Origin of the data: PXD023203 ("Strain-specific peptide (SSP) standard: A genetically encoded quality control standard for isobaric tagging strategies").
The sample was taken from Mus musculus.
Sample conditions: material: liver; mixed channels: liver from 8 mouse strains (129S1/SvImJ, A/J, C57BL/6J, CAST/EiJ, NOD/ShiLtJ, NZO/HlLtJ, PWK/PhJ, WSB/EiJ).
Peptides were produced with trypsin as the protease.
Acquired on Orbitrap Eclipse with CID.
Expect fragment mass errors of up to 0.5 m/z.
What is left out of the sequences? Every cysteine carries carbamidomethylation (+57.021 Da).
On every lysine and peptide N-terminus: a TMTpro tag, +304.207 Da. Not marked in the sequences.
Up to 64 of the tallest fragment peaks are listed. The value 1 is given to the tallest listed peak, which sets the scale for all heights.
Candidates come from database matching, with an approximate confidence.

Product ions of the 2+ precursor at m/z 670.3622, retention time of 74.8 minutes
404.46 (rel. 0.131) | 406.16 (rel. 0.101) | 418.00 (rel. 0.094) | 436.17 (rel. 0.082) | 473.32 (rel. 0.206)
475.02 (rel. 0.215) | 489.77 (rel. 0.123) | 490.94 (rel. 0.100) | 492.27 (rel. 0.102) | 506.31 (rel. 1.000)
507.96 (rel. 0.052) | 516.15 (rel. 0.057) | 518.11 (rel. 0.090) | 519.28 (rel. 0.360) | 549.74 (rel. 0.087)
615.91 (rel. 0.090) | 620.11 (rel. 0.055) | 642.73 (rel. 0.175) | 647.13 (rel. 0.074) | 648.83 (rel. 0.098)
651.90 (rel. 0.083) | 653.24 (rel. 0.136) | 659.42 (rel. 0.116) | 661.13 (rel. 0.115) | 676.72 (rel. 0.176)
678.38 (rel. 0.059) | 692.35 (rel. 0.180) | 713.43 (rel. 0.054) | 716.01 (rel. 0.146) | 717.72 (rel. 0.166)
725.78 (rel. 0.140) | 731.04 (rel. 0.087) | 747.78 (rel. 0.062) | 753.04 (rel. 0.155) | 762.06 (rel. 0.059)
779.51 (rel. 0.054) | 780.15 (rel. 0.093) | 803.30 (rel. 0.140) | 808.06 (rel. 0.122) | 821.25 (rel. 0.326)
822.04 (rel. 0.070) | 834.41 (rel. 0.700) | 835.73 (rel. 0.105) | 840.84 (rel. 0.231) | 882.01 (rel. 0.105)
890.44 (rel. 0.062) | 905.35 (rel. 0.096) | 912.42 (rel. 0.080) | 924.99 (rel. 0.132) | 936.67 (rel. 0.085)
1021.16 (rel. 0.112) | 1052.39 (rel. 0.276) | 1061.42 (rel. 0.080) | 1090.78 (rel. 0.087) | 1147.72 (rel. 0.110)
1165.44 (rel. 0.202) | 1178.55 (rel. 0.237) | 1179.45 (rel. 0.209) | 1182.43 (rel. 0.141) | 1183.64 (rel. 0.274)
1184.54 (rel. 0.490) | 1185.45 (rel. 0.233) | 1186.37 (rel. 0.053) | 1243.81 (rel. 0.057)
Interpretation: VDEADAFLR
Confidence: very high
Monoisotopic mass: 1338.7104 Da
Share of listed intensity explained: 31%
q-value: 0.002
Source protein: ATPase family AAA domain-containing protein 3A (Atad3a, Q925I1)
Protein positions: 409-417
Protein's organism: Mus musculus
Cleavage: one end was not made by the enzyme
Order taken from the database: V1-D2, A4-D5
Ions assigned:
506.31	y(4)
519.28	b(2)
692.35	y(6)
821.25	y(7)
834.41	b(5)
905.35	b(6)
1052.39	b(7)
1165.44	b(8)